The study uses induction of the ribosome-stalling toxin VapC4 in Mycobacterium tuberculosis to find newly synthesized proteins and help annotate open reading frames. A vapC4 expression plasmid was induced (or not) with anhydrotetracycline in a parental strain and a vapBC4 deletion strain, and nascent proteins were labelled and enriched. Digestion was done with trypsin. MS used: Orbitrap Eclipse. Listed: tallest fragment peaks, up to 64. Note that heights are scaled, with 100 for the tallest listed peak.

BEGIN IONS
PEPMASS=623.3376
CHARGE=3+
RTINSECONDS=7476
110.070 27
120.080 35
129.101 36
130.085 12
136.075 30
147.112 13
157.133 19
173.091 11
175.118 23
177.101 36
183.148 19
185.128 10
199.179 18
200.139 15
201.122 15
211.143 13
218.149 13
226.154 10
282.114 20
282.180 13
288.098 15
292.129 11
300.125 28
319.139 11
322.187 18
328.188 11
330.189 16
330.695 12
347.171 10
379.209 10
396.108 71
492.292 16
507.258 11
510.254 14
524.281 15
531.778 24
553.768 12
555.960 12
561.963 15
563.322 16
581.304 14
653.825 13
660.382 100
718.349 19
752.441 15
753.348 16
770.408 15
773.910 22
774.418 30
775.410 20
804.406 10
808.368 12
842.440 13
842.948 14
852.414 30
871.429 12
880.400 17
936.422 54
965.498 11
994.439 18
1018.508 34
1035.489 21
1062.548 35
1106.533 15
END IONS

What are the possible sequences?
ALHTTGPKPLVQDEYAK
Confidence: 99%

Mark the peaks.
ion	m/z
imm. H	110.07
y1-H2O	129.10
y1-NH3	130.09
imm. Y	136.08
y1	147.11
a2	157.13
b2	185.13
y2-H2O	200.14
y2-NH3	201.12
y2	218.15
b3	322.19
y4	510.25
b5	524.28
y9++	531.78
y15+++	561.96
b6	581.30
y6	753.35
y14++	773.91
y14++ iso1	774.42
y15++	842.44
y15++ iso1	842.95
y7	852.41
y8	965.50
y9	1062.55
Likely interfering peptide: AEIDHWQNVDPALFGR, charge 3, m/z 623.31; its peaks: y1 175.12, y3 379.21, y4 492.29, y6 660.38, y7 775.41, b7 880.40, b8 994.44